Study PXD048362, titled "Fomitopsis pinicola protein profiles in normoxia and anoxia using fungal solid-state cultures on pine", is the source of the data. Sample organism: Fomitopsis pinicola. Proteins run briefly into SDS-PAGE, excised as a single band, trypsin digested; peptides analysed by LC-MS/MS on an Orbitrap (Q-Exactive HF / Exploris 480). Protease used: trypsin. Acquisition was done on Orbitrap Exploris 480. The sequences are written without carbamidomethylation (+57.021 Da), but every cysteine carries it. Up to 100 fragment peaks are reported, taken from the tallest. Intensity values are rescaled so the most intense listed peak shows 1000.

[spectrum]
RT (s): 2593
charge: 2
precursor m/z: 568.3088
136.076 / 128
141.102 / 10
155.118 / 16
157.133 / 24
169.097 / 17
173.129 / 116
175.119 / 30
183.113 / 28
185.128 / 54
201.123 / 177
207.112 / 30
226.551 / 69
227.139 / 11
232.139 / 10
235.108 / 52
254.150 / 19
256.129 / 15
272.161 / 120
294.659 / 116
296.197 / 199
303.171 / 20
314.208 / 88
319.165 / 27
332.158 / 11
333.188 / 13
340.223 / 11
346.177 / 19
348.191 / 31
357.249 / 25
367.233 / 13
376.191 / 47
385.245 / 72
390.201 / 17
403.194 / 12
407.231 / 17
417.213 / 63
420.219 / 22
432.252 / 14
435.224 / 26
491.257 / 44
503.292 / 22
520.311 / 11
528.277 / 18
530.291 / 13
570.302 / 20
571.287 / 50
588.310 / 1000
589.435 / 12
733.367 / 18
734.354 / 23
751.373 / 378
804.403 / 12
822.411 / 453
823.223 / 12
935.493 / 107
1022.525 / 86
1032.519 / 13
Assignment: LSIAYPASTGR [confident, 99%]
PTMs: none | Monoisotopic mass: 1134.6033 Da | Precursor error: -0.2 ppm | Matched intensity: 90% | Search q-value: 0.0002 | From protein: Thioredoxin domain-containing protein (FOMPIDRAFT_1025585, S8DRG3) | Protein positions: 149-159 | Neutral mass: 1134.603 Da | Residues the ladder does not order: none
Peak labels: 175.119 y1; 232.139 y2; 333.188 y3; 420.219 y4; 491.257 y5; 588.310 y6; 294.659 y6²⁺; 751.373 y7; 376.191 y7²⁺; 822.411 y8; 935.493 y9; 1022.525 y10; 201.123 b2; 314.208 b3; 385.245 b4; 403.194 y4-NH3; 570.302 y6-H2O; 571.287 y6-NH3; 733.367 y7-H2O; 804.403 y8-H2O; 183.113 b2-H2O; 296.197 b3-H2O; 367.233 b4-H2O; 173.129 a2; 357.249 a4; 141.102 int PA-CO; 157.133 int IA-CO; 169.097 int PA; 185.128 int IA; 207.112 int AY-CO; 235.108 int AY; 254.150 int SIA-H2O; 256.129 int PAS; 272.161 int SIA; 332.158 int AYP; 348.191 int IAY; 435.224 int SIAY; 136.076 Y immonium